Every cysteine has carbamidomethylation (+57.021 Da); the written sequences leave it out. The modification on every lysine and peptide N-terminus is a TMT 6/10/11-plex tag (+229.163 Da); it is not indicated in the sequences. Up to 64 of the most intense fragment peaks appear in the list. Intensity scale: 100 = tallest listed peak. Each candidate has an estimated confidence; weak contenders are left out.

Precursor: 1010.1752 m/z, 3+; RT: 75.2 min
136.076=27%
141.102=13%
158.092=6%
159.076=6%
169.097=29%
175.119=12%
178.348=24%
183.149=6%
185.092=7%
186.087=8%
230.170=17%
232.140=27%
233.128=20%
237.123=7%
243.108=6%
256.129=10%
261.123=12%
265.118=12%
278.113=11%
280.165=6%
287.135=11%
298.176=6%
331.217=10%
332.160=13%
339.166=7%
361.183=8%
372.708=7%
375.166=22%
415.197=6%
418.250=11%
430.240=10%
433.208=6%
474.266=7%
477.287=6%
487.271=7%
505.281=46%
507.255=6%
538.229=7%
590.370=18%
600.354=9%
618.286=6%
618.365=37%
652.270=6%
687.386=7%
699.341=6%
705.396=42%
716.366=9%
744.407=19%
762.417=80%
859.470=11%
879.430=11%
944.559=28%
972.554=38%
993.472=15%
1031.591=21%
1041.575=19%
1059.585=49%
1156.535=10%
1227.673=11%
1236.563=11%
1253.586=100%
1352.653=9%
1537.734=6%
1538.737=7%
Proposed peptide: TSSISGPLSPAYTGQVPYNYNQLEGR
Confidence in the match: near certain
Calculated monoisotopic mass: 3027.5141 Da
Precursor error: -3.4 ppm
Bonds covered: 21 of 25
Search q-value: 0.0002
Stretches of unproven order: P10-A11, Y12-T13, G14-Q15, N21-Q22
Ion assignments: 136.076 is imm(Y); 141.102 is internal PA-28; 158.092 is y1-17; 159.076 is internal TG; 169.097 is internal PA; 175.119 is y1; 185.092 is internal SP; 186.087 is internal GQ; 230.170 is cleaved tag; 232.140 is y2; 233.128 is internal PY-28; 237.123 is internal YT-28; 243.108 is internal NQ; 256.129 is internal SPA; 261.123 is internal PY; 265.118 is internal YT; 278.113 is internal YN; 280.165 is internal PLS-18; 287.135 is internal TGQ; 298.176 is internal PLS; 331.217 is b1; 332.160 is internal PAY; 361.183 is y3; 375.166 is internal PYN; 418.250 is b2; 433.208 is internal PAYT; 474.266 is y4; 477.287 is a3; 487.271 is b3-18; 505.281 is b3; 538.229 is internal PYNY; 590.370 is a4; 600.354 is b4-18; 618.286 is y10-18^2; 618.365 is b4; 652.270 is internal PYNYN; 687.386 is b5-18; 699.341 is y6-17; 705.396 is b5; 716.366 is y6; 744.407 is b6-18; 762.417 is b6; 859.470 is b7; 879.430 is y7; 944.559 is a8; 972.554 is b8; 993.472 is y8; 1031.591 is a9; 1041.575 is b9-18; 1059.585 is b9; 1156.535 is y9; 1227.673 is b11; 1236.563 is y10-17; 1253.586 is y10; 1352.653 is y11; 1537.734 is y13; 1538.737 is y13 isotope

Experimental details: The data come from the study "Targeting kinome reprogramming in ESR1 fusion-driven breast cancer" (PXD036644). Species listed for the study: Homo sapiens and Mus musculus. Recorded for this sample: material: patient-derived xenograft tumor; clinical group: ER-positive breast cancer; fraction: 05. Digested with trypsin. The mass spectrometer used was LTQ Orbitrap, with HCD as the fragmentation method.